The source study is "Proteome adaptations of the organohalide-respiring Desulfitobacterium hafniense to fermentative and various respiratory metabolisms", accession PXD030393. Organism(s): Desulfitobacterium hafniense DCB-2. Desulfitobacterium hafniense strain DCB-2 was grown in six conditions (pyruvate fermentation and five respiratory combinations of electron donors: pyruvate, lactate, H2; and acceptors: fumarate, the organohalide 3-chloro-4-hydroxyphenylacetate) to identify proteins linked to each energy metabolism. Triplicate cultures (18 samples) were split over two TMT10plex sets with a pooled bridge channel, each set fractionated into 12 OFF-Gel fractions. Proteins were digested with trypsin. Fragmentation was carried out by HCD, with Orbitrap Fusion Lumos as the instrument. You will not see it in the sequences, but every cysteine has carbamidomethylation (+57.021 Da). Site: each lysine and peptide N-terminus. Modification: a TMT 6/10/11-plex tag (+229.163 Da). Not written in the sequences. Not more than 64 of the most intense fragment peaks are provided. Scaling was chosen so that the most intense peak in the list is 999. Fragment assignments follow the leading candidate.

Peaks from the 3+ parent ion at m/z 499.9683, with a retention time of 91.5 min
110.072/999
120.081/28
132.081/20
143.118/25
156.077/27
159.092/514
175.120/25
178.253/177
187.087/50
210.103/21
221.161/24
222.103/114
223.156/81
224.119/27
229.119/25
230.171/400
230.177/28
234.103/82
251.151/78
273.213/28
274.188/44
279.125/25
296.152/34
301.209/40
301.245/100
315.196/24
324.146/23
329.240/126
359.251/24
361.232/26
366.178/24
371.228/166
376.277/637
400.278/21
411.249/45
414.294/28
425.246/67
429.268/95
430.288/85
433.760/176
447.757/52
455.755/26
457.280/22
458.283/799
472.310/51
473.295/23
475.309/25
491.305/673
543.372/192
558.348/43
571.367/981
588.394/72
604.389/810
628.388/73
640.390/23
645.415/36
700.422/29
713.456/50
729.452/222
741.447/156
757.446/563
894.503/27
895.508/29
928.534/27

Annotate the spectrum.
y1 +K (376.277); y2 +D (491.305); y3 +L (604.389); y4 +H (741.447); y4++ (371.228); b1 +V (329.240); b2 +E (458.283); b3 +L (571.367); b4 +W (757.446); b5 +H (894.503); b5++ (447.757); y1-NH3 (359.251); y2-H2O (473.295); y5-NH3++ (455.755); a1 (301.245); a2 (430.288); a3 (543.372); a4 (729.452); int HL-CO (223.156); int LD (229.119); int HL (251.151); int WH-CO (296.152); int WH (324.146); int HLD (366.178); immonium H (110.072); immonium W (159.092); cleaved tag (230.171); b5 isotope (895.508)

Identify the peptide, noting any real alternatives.
1. VELWHLDK (prob. 0.99)

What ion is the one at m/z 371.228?
m/z 371.228 corresponds to y4++, i.e. the last 4 residues (HLDK), charge 2+.

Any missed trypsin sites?
No missed sites.

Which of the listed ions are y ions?
y1, y2, y3 and y4.